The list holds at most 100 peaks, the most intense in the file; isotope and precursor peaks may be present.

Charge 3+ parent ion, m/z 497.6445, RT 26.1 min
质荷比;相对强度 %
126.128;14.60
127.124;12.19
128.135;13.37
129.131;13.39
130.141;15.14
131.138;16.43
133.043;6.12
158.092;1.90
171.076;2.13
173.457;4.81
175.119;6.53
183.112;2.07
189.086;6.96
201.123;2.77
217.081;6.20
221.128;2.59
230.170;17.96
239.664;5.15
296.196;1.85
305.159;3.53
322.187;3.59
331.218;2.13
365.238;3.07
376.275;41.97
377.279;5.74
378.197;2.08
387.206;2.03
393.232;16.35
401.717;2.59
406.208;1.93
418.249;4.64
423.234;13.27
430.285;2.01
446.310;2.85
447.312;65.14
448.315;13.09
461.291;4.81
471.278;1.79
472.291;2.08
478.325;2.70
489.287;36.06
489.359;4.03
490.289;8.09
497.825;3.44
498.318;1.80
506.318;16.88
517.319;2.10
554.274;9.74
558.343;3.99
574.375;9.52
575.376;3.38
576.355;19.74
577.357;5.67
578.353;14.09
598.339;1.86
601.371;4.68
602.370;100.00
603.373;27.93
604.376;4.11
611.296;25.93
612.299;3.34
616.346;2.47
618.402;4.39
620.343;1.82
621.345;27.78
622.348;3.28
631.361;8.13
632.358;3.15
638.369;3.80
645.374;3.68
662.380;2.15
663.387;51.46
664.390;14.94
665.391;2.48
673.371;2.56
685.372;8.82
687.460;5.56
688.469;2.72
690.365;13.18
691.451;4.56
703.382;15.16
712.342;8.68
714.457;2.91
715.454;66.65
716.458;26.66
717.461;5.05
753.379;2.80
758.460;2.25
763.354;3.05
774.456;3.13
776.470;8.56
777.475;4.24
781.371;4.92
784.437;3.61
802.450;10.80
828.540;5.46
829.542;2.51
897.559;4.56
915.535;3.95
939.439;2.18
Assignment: [+229.1629]-TSALLLSEAK[+229.1629]
Conf.: weak
Also possible: [+229.1629]-TSAILLSEAK[+229.1629] (weak)
Leucine and isoleucine cannot be told apart here.
Observed mass: 1489.912 Da
Annotation under the best match:
  376.275 y1
  447.312 y2
  576.355 y3
  663.387 y4
  776.470 y5
  331.218 b1
  418.249 b2
  489.287 b3
  602.370 b4
  715.454 b5
  828.540 b6
  430.285 y2-NH3
  558.343 y3-H2O
  645.374 y4-H2O
  758.460 y5-H2O
  471.278 b3-H2O
  897.559 b7-H2O
  461.291 a3
  574.375 a4
  687.460 a5
  183.112 internal LS-H2O
  189.086 internal SE-CO
  201.123 internal LS
  217.081 internal SE
  230.170 cleaved tag
  126.128 tag reporter
  127.124 tag reporter
  128.135 tag reporter
  129.131 tag reporter
  130.141 tag reporter
  131.138 tag reporter
  377.279 y1 M+1
  448.315 y2 M+1
  490.289 b3 M+1
  575.376 a4 M+1
  577.357 y3 M+1
  603.373 b4 M+1
  604.376 b4 M+2
  664.390 y4 M+1
  665.391 y4 M+2
  716.458 b5 M+1
  717.461 b5 M+2
  777.475 y5 M+1
  829.542 b6 M+1

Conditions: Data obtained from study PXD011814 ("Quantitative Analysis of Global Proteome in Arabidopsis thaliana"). The sample under study is from Arabidopsis thaliana. Conditions of this sample: material: seedling. Digested with trypsin. Instrument: Q Exactive; fragmentation: HCD.